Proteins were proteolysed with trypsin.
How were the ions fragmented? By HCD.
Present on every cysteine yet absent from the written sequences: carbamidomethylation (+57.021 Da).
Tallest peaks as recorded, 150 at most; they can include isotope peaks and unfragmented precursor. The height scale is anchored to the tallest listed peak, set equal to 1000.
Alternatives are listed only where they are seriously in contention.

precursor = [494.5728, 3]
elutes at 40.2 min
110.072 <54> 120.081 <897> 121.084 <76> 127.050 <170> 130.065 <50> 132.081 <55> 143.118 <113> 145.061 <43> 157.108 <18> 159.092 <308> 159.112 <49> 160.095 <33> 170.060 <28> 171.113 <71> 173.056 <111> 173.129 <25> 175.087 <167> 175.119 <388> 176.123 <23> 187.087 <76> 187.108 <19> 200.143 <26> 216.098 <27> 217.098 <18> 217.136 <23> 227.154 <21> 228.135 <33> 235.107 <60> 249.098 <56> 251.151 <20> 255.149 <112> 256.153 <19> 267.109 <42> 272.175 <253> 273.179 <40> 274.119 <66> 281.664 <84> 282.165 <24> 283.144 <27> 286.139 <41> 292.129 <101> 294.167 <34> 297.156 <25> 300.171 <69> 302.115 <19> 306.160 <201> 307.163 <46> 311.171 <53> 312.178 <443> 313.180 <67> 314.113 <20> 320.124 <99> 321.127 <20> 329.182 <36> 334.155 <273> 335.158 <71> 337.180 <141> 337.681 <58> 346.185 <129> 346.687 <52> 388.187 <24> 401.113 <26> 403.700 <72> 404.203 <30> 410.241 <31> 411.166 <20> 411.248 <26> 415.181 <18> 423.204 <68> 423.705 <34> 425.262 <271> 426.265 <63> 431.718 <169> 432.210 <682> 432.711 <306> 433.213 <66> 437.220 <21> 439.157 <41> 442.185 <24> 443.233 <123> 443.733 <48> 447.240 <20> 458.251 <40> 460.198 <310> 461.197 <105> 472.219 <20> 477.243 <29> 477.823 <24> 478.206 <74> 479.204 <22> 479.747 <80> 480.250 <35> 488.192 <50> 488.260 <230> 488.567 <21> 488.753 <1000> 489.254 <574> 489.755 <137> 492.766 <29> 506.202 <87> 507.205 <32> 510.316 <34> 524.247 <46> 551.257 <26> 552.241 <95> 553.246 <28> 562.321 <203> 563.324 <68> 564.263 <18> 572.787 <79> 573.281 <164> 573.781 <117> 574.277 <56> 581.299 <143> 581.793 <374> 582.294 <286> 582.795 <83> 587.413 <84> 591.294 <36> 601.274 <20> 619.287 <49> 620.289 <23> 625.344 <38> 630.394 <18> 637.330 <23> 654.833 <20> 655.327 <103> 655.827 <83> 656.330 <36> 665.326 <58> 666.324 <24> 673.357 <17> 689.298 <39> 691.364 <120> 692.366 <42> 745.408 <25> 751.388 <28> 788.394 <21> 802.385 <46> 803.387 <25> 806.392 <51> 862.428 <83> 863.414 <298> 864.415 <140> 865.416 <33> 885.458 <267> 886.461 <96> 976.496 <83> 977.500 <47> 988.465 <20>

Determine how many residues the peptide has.
12 residues in total.

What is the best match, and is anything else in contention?
GDFWLGN[Deamidated]EHIHR, 0.90

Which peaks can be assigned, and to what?
110.072 = immonium H | 120.081 = immonium F | 121.084 = immonium F 13C | 143.118 = internal LG-CO | 145.061 = a2 | 157.108 = y1-H2O | 159.092 = immonium W | 160.095 = immonium W 13C | 171.113 = internal LG | 173.056 = b2 | 175.119 = y1 | 176.123 = y1 13C | 249.098 = internal EH-H2O | 251.151 = internal HI | 267.109 = internal EH | 272.175 = internal WL-CO | 273.179 = internal WL-CO 13C | 281.664 = y4++ | 282.165 = y4++ 13C | 286.139 = internal LGN[Deamidated] | 292.129 = a3 | 294.167 = y2-H2O | 300.171 = internal WL | 302.115 = b3-H2O | 306.160 = internal FW-CO | 307.163 = internal FW-CO 13C | 312.178 = y2 | 313.180 = y2 13C | 320.124 = b3 | 321.127 = b3 13C | 334.155 = internal FW | 335.158 = internal FW 13C | 337.180 = y5-H2O++ | 337.681 = y5-H2O++ 13C | 346.185 = y5++ | 346.687 = y5++ 13C | 403.700 = y6++ | 404.203 = y6++ 13C | 415.181 = internal LGN[Deamidated]E | 423.204 = y7-H2O++ | 423.705 = y7-H2O++ 13C | 425.262 = y3 | 426.265 = y3 13C | 432.210 = y7++ | 432.711 = y7++ 13C | 433.213 = y7++ 13C2 | 437.220 = y10+++ | 439.157 = internal GN[Deamidated]EH | 447.240 = internal FWL | 472.219 = internal WLGN[Deamidated] | 478.206 = a4 | 479.747 = y8-H2O++ | 480.250 = y8-H2O++ 13C | 488.192 = b4-H2O | 488.567 = p-H2O+++ | 488.753 = y8++ | 489.254 = y8++ 13C | 489.755 = y8++ 13C2 | 506.202 = b4 | 507.205 = b4 13C | 562.321 = y4 | 563.324 = y4 13C | 572.787 = y9-H2O++ | 573.281 = y9-NH3++ | 573.781 = y9-NH3++ 13C | 581.793 = y9++ | 582.294 = y9++ 13C | 582.795 = y9++ 13C2 | 591.294 = a5 | 601.274 = b5-H2O | 619.287 = b5 | 620.289 = b5 13C | 655.327 = y10++ | 655.827 = y10++ 13C | 656.330 = y10++ 13C2 | 673.357 = y5-H2O | 691.364 = y5 | 692.366 = y5 13C | 806.392 = y6 | 863.414 = y7 | 864.415 = y7 13C | 865.416 = y7 13C2 | 976.496 = y8 | 977.500 = y8 13C